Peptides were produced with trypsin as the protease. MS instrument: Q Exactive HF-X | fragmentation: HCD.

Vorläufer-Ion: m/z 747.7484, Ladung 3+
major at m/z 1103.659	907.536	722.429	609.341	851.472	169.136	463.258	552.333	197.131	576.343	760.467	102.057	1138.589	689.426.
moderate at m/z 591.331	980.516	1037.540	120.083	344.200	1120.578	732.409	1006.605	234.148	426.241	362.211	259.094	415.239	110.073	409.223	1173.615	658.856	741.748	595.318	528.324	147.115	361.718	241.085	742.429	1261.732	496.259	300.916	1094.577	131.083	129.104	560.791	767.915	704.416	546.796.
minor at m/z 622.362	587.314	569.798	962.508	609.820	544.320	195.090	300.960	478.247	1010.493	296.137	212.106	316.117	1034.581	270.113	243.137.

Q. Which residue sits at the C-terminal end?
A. Residue: lysine (K).

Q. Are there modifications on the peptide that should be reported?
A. Nope.

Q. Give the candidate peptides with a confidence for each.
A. HGTISLIEEGTPVFALLTQSK (prob. 90%)

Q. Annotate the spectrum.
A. 102.057 (immonium E), 110.073 (immonium H), 120.083 (immonium F), 129.104 (y1-H2O), 147.115 (y1), 169.136 (PV-CO internal), 195.090 (b2), 197.131 (PV internal), 234.148 (y2), 241.085 (EE-H2O internal), 243.137 (IE internal), 259.094 (EE internal), 296.137 (b3), 316.117 (EEG internal), 344.200 (y3-H2O), 361.718 (b7²⁺), 362.211 (y3), 409.223 (b4), 415.239 (PVFA internal), 426.241 (b8²⁺), 463.258 (y4), 478.247 (b5-H2O), 496.259 (b5), 528.324 (PVFAL internal), 552.333 (y10²⁺), 560.791 (b11-H2O²⁺), 569.798 (b11²⁺), 576.343 (y5), 591.331 (b6-H2O), 609.341 (b6), 622.362 (y12-H2O²⁺), 658.856 (b13-H2O²⁺), 689.426 (y6), 704.416 (b7-H2O), 722.429 (b7), 741.748 (precursor-H2O³⁺), 760.467 (y7), 767.915 (b15-H2O²⁺), 851.472 (b8), 907.536 (y8), 962.508 (b9-H2O), 980.516 (b9), 1006.605 (y9), 1037.540 (b10), 1103.659 (y10), 1120.578 (b11-H2O), 1138.589 (b11), 1261.732 (y12)